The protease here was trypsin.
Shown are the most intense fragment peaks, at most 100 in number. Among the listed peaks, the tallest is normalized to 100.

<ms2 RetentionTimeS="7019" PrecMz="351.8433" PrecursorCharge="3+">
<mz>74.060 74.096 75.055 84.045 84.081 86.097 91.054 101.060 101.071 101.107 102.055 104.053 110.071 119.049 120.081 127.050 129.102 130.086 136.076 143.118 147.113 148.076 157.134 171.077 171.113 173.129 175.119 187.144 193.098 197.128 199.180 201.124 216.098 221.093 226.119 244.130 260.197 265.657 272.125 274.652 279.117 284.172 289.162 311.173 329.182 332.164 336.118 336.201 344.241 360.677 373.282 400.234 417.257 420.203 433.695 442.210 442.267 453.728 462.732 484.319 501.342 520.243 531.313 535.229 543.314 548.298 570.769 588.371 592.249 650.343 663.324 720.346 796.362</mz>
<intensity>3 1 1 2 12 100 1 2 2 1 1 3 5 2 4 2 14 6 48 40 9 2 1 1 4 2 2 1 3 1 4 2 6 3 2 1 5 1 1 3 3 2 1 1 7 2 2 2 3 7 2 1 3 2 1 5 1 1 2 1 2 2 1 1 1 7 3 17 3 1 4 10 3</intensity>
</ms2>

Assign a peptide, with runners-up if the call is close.
GLYGDMNRK [99%]

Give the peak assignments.
147.113  y1
74.060  y1++
417.257  y3
548.298  y4
274.652  y4++
663.324  y5
332.164  y5++
720.346  y6
360.677  y6++
442.210  y7++
171.113  b2
129.102  y1-H2O
130.086  y1-NH3
400.234  y3-NH3
433.695  y7-NH3++
143.118  a2
193.098  int. YG-CO
221.093  int. YG
336.118  int. YGD
84.081  K-NH3 immonium
86.097  L/I immonium
101.107  K immonium
104.053  M immonium
136.076  Y immonium

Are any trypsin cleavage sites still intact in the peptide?
Total missed: 1 (after R8).

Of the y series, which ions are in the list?
y1, y3, y4, y5, y6 and y7.

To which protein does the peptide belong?
Purine-nucleoside phosphorylase (EC518_00225, A0A438Y1B3, Helicobacter pylori), residues 87 to 95 (other genes whose proteins hold it: 34).